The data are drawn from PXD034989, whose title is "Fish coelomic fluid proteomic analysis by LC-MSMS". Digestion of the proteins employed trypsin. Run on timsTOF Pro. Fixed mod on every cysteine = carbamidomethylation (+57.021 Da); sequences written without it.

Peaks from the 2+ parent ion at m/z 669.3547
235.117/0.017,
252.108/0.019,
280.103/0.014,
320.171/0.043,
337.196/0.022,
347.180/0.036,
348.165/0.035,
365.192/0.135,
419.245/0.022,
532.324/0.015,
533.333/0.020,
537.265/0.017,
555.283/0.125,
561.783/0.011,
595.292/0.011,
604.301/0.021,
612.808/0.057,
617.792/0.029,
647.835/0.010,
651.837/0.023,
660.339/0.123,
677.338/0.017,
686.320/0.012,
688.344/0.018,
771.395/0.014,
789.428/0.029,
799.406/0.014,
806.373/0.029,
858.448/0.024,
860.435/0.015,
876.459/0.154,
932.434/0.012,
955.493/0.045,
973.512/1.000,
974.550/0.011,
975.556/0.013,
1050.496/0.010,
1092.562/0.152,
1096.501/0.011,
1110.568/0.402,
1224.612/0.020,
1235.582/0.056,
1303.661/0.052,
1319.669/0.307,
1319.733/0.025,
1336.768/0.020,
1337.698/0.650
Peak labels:
419.245	y3 +MLR
532.324	y4 +L
789.428	y6 +QE
876.459	y7 +S
973.512	y8 +P
1110.568	y9 +H
1224.612	y10 +N
612.808	y10++
365.192	b3 +LNH
677.338	b6 +PSQ
806.373	b7 +E
1050.496	b9 +LM
858.448	y7-H2O
955.493	y8-H2O
1092.562	y9-H2O
604.301	y10-NH3++
347.180	b3-H2O
348.165	b3-NH3
337.196	a3
660.339	parent-H2O++
1337.698	parent
235.117	int. HP
252.108	int. NH
686.320	int. PSQELM
Peptide call: LNHPSQELMLR, firm
Modifications: none
Elemental formula: C57H96N18O17S
Monoisotopic mass: 1336.6922 Da
Mass error: +2.0 ppm
Intensity explained: 78%
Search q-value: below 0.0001
Residues whose order the peaks leave open: L10-R11